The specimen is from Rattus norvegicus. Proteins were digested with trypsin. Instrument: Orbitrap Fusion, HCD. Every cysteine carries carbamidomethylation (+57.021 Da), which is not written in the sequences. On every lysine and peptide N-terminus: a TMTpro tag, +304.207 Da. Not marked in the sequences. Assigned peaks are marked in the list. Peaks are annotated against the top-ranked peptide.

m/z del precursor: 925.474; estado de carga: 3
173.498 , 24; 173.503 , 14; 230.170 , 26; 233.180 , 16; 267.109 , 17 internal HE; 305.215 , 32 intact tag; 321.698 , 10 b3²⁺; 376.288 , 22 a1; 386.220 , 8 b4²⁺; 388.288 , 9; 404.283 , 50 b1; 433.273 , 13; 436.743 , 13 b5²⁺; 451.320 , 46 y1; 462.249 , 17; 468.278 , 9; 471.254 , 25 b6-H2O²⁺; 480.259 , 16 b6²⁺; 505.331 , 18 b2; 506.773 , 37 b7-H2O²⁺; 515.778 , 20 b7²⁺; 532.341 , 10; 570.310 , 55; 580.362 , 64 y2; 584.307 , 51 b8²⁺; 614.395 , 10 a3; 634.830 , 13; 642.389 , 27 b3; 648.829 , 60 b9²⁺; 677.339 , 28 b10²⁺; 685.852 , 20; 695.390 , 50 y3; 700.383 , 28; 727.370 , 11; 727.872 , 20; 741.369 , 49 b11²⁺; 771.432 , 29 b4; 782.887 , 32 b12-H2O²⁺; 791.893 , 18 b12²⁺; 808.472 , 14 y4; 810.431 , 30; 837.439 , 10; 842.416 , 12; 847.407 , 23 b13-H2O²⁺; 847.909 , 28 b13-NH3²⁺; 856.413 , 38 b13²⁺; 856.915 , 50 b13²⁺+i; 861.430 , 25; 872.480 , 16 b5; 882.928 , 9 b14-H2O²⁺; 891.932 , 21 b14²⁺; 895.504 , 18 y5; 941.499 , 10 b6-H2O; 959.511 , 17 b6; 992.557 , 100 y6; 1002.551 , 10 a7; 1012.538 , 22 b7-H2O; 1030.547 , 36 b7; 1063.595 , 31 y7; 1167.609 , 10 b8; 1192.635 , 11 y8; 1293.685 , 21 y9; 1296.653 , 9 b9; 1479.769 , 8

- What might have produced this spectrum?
  VTHETSAHEGQTEAPSIDEK
Certainty: very strong, 99%

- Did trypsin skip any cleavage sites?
  It has none.

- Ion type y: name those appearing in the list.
  y1, y2, y3, y4, y5, y6, y7, y8 and y9.